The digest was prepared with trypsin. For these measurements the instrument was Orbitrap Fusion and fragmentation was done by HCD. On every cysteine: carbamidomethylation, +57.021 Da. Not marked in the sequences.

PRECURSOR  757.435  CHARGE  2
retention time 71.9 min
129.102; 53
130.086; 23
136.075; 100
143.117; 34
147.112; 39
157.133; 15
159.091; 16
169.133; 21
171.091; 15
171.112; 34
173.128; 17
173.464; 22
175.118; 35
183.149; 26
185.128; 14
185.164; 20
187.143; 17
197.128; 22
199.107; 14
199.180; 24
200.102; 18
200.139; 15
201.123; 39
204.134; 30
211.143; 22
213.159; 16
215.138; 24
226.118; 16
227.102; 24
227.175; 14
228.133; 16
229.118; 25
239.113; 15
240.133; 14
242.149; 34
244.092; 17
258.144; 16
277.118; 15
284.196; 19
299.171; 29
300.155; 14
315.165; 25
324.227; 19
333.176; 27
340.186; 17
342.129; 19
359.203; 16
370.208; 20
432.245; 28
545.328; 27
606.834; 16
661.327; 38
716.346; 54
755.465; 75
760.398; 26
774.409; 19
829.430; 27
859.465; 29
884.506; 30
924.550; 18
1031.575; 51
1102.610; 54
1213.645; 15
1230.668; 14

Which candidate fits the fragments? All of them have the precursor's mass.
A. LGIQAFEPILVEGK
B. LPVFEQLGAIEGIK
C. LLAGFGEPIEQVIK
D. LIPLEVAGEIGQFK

LGIQAFEPILVEGK, choice A.

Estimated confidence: 95%
Not ruled out: LGIQAFEPLLVEGK [5%]
Fragment assignments under the best match: 129.102 = y1-H2O; 130.086 = y1-NH3; 143.117 = a2; 147.112 = y1; 171.112 = b2; 204.134 = y2; 284.196 = b3; 299.171 = GIQ internal; 315.165 = y3-H2O; 324.227 = PIL internal; 333.176 = y3; 340.186 = EPI internal; 370.208 = GIQA internal; 432.245 = y4; 545.328 = y5; 606.834 = y11-H2O^2+; 755.465 = y7; 884.506 = y8; 1031.575 = y9; 1102.610 = y10; 1213.645 = y11-NH3; 1230.668 = y11